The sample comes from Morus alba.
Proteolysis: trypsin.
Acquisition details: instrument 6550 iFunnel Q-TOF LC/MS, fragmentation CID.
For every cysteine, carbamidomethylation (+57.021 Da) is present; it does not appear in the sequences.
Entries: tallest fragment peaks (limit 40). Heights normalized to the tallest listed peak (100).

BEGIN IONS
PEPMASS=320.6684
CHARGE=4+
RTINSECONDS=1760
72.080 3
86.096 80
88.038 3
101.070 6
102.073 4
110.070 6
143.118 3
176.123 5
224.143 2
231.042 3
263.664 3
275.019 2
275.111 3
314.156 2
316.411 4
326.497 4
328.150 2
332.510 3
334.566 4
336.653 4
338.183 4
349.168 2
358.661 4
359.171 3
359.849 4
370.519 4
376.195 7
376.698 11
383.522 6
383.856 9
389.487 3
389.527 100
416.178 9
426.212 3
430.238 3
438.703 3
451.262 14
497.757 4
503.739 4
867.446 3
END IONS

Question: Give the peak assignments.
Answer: y2+ (338.183), y3+ (451.262), y5++ (376.195), y7++ (497.757), y8+++ (370.519), y9+++ (389.527), a2+ (143.118), p-NH3++++ (316.411), internal-GDKD (416.178), imm(L/I) (86.096), imm(D) (88.038), imm(H) (110.070)

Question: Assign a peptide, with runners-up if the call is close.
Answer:
1. LGDKDYHLYR	strong

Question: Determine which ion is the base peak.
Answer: It is y9+++ at m/z 389.527: the last 9 residues (GDKDYHLYR), charge 3+.

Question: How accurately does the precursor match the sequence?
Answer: Calculated m/z 320.6662 implies an error of +6.9 ppm.

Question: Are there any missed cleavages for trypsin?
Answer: Count: 1. Location: after K4.

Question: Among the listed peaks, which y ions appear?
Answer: y2, y3, y5, y7, y8 and y9.